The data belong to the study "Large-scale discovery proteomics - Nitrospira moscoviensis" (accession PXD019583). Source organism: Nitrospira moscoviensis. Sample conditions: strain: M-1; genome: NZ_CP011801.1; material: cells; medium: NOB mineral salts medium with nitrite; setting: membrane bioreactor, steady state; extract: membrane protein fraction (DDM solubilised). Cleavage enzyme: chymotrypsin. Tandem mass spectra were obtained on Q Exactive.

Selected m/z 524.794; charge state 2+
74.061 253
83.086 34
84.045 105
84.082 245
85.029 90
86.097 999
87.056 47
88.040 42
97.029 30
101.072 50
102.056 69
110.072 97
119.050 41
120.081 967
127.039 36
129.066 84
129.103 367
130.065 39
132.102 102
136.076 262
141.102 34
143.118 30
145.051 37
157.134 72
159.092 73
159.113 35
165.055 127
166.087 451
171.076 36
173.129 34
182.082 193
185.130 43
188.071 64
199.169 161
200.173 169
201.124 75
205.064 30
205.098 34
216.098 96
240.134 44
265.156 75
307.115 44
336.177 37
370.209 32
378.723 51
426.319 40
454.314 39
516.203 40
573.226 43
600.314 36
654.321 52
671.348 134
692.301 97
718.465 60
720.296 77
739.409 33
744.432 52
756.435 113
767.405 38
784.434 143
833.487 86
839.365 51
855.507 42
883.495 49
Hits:
1. TNDIRAIVF - almost certain, 99%
Formula: C47H77N13O14
Calculated monoisotopic mass: 1047.5713 Da
Intensity explained: 53%
Backbone bonds with an ion: 6 of 8
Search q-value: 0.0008
Specificity: one end was not made by the enzyme
Residues whose order the peaks leave open: T1-N2, I4-R5
Assigned peaks: y1 +F 166.087, y2 +V 265.156, y6 718.465, y7 +D 833.487, b2 +TN 216.098, b5 +DIR 600.314, b6 +A 671.348, b6²⁺ 336.177, b7 +I 784.434, b8 +V 883.495, b6-NH3 654.321, b7-NH3 767.405, a1 74.061, a7 756.435, a8 855.507, internal AI-CO 157.134, internal AI 185.130, internal IRAI 454.314, immonium L/I 86.097, immonium N 87.056, immonium D 88.040, immonium F 120.081